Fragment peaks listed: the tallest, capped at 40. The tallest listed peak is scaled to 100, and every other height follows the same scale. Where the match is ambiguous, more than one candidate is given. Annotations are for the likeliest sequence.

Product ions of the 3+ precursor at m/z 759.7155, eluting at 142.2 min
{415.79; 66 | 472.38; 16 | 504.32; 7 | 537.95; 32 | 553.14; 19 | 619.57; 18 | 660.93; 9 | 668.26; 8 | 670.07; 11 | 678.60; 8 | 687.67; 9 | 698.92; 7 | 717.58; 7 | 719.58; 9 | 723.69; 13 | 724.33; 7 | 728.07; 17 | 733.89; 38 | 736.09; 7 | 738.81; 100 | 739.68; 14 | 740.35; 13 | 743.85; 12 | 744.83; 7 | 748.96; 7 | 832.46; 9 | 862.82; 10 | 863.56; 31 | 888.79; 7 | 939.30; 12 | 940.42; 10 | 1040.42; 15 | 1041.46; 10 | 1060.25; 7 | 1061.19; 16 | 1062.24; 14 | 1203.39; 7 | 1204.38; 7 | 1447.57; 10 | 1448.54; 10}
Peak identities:
415.79 → b4^2
472.38 → b5^2
537.95 → b6^2
553.14 → y3
619.57 → b7^2
660.93 → b8-H2O^2
668.26 → y4
670.07 → b8^2
724.33 → y11^2
740.35 → b10-NH3^2 or b10-H2O^2
748.96 → b10^2
862.82 → b12^2
939.30 → y7
1040.42 → y8
1041.46 → y8 isotope
1203.39 → y9
1204.38 → y9 isotope
1447.57 → y11
1448.54 → y11 isotope
Interpretation: [+229.1629]-K[+229.1629]GADIMYTGTLDC[+57.0215]W[+31.9898]R 90%
Calculated monoisotopic mass: 2276.1335 Da; Precursor mass error: -3.9 ppm; Cleavages seen: 8 of 14; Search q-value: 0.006; Order not fixed by the main ion series: K1-D4, G9-T10, C13-R15

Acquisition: Sample from Mus musculus. Enzyme used for proteolysis: trypsin. The measurements used Orbitrap Fusion Lumos as the mass spectrometer and CID for fragmentation. MS2 resolution: low (0.5 m/z tolerance).